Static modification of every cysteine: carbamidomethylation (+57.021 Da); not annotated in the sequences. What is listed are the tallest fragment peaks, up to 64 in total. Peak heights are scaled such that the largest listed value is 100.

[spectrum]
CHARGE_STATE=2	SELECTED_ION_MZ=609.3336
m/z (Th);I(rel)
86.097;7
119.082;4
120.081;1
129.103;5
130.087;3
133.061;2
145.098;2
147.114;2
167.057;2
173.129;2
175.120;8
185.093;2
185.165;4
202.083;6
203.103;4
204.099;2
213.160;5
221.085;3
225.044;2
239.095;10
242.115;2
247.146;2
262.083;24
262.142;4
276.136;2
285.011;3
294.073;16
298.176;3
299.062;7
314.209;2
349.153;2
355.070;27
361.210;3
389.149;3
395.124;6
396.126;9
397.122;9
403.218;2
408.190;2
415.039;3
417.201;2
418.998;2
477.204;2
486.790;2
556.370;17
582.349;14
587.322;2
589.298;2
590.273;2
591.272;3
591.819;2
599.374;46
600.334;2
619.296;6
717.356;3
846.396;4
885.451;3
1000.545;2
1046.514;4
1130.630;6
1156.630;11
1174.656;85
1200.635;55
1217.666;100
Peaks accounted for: no ion series assigned
Best hit: unknown
Neutral mass: 1216.653 Da

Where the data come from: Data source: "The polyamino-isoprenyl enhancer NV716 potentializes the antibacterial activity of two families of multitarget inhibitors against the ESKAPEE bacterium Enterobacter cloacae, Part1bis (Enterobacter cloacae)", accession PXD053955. The sample derives from Enterobacter cloacae. Experimental condition: strain: ATCC 23355; material: cell lysate; extract: streptavidin enrichment of click-labelled proteins. Protease used: trypsin. These spectra were measured on Q Exactive Plus. Where isotope peaks gave a fragment's charge, it was converted to its singly charged m/z.